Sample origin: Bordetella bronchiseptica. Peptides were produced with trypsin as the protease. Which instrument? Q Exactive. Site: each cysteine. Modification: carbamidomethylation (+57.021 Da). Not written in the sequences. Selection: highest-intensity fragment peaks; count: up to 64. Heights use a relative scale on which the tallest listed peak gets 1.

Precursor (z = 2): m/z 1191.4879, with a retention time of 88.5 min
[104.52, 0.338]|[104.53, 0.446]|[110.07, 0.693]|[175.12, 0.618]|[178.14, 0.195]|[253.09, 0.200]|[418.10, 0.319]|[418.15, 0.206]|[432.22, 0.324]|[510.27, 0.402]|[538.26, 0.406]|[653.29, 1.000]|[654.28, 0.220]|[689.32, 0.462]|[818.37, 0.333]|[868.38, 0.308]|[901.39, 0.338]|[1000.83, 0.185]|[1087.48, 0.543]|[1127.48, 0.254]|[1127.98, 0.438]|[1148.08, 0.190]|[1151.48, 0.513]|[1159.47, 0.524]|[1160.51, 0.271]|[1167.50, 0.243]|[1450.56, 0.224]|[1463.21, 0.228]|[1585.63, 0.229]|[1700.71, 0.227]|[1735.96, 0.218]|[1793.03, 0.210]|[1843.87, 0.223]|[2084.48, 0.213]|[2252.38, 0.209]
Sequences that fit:
  LGETHDGSATM[Oxidation]DWM[Oxidation]EQEQER - 90%
Mass error: +3.2 ppm; Intensity explained: 52%; Cleavages seen: 9 of 19; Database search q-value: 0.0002; Protein: Elongation factor G 1 (fusA1, Q7WRC7); Location: 40-59; Precursor neutral mass: 2380.961 Da
Annotation: y(1) = 175.12, y(3) = 432.22, y(5) = 689.32, y(6) = 818.37, y(8) = 1151.48, y(12) = 1585.63, b(5) = 538.26, b(6) = 653.29, b(9) = 868.38, y(8)-CH4SO = 1087.48, b(12)-CH4SO = 1167.50, a(5) = 510.27, internal HD = 253.09, imm. H = 110.07